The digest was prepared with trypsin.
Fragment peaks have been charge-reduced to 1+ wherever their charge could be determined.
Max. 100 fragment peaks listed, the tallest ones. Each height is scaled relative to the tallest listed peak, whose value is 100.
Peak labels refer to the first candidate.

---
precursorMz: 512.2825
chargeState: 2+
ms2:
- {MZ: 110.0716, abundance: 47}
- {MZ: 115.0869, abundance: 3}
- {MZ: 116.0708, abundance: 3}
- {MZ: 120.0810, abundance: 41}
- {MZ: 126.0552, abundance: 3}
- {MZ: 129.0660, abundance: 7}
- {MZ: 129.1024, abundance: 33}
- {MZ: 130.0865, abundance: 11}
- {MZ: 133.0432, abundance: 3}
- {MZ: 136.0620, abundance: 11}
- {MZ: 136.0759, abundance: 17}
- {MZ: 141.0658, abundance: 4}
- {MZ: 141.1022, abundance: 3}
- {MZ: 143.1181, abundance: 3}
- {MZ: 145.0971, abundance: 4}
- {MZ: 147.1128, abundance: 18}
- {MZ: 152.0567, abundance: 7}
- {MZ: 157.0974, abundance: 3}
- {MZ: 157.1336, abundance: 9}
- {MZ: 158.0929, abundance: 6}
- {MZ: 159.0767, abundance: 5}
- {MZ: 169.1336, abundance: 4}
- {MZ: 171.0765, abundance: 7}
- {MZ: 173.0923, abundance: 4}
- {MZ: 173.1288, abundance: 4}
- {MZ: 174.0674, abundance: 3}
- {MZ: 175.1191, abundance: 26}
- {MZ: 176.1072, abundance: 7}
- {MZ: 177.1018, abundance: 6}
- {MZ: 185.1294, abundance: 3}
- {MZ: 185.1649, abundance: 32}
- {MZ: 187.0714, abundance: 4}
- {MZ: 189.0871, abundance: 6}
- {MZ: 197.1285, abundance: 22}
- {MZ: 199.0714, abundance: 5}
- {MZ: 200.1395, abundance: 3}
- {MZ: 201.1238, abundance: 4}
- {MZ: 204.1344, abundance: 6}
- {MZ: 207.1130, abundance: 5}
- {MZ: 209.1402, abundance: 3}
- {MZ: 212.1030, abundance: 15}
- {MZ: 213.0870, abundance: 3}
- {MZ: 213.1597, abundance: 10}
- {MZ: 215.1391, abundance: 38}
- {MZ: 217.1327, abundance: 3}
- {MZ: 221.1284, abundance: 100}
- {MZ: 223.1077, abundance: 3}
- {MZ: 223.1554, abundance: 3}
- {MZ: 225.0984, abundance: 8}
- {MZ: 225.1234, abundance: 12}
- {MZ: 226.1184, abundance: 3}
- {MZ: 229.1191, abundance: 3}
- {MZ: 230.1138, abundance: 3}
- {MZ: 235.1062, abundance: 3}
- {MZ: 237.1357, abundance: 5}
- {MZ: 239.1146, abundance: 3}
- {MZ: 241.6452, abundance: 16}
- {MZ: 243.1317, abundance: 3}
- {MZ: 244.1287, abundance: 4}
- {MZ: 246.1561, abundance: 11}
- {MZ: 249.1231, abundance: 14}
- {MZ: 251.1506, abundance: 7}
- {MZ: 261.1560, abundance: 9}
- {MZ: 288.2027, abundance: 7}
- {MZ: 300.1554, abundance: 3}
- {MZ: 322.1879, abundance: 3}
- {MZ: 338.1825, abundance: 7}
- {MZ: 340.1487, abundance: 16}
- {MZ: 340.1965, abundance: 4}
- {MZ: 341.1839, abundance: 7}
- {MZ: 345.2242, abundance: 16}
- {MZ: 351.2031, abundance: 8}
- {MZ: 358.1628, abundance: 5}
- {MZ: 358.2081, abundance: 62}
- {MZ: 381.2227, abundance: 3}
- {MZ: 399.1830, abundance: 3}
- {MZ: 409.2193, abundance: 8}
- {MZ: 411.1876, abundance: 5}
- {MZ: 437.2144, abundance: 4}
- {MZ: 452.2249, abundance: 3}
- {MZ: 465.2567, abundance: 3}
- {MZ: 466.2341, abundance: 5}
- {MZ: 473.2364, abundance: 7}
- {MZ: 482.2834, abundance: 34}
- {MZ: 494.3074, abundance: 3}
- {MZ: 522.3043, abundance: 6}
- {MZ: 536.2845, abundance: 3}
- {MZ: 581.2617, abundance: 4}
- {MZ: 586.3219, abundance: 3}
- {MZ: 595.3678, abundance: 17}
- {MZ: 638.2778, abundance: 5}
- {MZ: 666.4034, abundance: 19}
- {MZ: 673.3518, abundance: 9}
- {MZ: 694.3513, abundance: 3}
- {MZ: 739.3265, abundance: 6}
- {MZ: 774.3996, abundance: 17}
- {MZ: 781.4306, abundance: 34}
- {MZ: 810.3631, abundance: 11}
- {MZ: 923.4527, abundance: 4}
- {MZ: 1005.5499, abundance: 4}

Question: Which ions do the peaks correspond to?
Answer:
- y1, 175.1191
- y2, 246.1561
- y3, 345.2242
- y4, 482.2834
- y4 2+, 241.6452
- y5, 595.3678
- y6, 666.4034
- y7, 781.4306
- b2, 243.1317
- b3, 358.1628
- y1-NH3, 158.0929
- y4-NH3, 465.2567
- b2-H2O, 225.1234
- b3-H2O, 340.1487
- b4-H2O, 411.1876
- a2, 215.1391
- internal-LDA, 300.1554
- internal-ALH, 322.1879
- internal-DALH, 437.2144
- immonium H, 110.0716

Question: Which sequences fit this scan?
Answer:
  ELDALHVAR	99%

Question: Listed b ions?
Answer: b2 and b3.